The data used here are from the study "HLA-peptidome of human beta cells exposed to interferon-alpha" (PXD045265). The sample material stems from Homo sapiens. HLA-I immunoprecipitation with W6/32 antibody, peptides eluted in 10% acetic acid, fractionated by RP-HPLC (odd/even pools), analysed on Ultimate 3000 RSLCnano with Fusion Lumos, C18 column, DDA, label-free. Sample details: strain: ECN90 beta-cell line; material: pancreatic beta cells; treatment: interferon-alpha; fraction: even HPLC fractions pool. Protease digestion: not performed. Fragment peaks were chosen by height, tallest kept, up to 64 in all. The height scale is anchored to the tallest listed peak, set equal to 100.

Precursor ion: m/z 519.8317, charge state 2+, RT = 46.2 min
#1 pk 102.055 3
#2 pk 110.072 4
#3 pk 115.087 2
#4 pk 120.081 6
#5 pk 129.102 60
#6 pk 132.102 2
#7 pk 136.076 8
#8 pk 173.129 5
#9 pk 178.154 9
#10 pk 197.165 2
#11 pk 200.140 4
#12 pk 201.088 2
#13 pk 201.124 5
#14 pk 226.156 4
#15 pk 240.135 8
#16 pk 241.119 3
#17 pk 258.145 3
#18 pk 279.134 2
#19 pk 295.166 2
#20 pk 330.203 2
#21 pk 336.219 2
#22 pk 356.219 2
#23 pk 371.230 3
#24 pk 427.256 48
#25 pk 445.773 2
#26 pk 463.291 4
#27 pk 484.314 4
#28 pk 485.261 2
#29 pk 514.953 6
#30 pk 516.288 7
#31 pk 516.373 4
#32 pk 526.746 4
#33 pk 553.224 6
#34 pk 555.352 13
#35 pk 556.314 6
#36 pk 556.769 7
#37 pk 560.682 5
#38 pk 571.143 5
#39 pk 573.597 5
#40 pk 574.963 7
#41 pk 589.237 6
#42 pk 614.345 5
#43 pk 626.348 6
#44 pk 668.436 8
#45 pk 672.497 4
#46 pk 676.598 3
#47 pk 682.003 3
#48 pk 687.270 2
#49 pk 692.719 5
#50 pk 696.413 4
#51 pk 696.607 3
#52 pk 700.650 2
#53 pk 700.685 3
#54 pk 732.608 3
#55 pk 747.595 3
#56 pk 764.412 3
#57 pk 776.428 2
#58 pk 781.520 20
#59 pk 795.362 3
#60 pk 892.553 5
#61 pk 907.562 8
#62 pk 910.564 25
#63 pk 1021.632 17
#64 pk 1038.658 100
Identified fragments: y(1) +I at 132.102 | y(3) +PT at 330.203 | y(4) +P at 427.256 | y(5) +K at 555.352 | y(6) +I at 668.436 | y(7) +L at 781.520 | y(8) +E at 910.564 | b(2) +KE at 258.145 | b(3) +L at 371.230 | b(4) +I at 484.314 | b(8) at 907.562 | y(8)-H2O at 892.553 | b(2)-H2O at 240.135 | b(2)-NH3 at 241.119 | b(8)-NH3^2 at 445.773 | prec at 1038.658 | internal-ELI at 356.219 | imm. E at 102.055
Matches:
* KELIKPPTI (prob. 99%)
PTMs: none | Calculated mass: 1037.6485 Da | Error: +0.4 ppm | Explained intensity: 50% | Bond coverage: 7 of 8 | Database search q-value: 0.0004 | Observed mass: 1037.649 Da | Order taken from the database: P7-T8